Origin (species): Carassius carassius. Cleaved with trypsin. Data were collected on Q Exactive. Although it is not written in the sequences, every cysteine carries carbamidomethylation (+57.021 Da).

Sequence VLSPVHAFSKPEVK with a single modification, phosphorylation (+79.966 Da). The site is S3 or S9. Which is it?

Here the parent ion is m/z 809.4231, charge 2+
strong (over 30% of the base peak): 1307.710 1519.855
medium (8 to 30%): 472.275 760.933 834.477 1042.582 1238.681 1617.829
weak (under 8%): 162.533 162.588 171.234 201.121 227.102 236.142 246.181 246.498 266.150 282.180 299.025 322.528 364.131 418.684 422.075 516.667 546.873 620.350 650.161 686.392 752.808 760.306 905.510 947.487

The peptide is VLS(ph)PVHAFSKPEVK, with the modification on S3. y7 at 834.477, y9 at 1042.582 and y11 at 1238.681 will fit S3 but will not fit S9.

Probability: 99%
Fragment ions:
* 246.181 = y2
* 282.180 = b3-H3PO4
* 472.275 = y4
* 686.392 = b7-H3PO4
* 834.477 = y7
* 905.510 = y8
* 1042.582 = y9
* 1238.681 = y11
* 1307.710 = y12-H3PO4